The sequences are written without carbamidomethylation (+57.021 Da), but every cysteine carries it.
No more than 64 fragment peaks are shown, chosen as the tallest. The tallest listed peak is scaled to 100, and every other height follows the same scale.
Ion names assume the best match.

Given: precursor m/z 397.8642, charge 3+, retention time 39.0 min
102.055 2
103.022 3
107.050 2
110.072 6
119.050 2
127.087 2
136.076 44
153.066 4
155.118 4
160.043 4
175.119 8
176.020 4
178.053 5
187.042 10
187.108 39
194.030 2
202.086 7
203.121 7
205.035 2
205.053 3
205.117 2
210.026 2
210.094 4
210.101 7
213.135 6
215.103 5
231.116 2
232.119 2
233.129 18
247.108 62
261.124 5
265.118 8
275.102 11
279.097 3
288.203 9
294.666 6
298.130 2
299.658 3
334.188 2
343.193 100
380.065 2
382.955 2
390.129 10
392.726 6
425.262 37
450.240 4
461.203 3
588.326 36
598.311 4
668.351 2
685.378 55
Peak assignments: 102.055 (a1) | 110.072 (imm H) | 136.076 (imm Y) | 175.119 (y1) | 187.108 (int. DV-CO) | 213.135 (y3^2) | 215.103 (int. DV) | 233.129 (int. PY-CO) | 261.124 (int. PY) | 265.118 (a2) | 275.102 (b2-H2O) | 279.097 (int. YD) | 288.203 (y2) | 294.666 (y4^2) | 343.193 (y5^2) | 390.129 (b3-H2O) | 392.726 (y6^2) | 425.262 (y3) | 450.240 (y7^2) | 588.326 (y4) | 668.351 (y5-NH3) | 685.378 (y5)
Proposed peptides:
1. EYDVPYHIR (secure)
Calculated mass: 1190.5720 Da; Intensity explained: 73%; Cleavages seen: 7 of 8; Protein: DNA polymerase epsilon catalytic subunit A (POLE, Q07864); Neutral mass: 1190.571 Da; Stretches of unproven order: E1-Y2

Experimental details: Sample organism: Homo sapiens. Sample conditions: strain: U2OS; material: cells; method: Q Exactive HF; fraction: F1. Cleavage enzyme: trypsin. The data were collected using HCD fragmentation.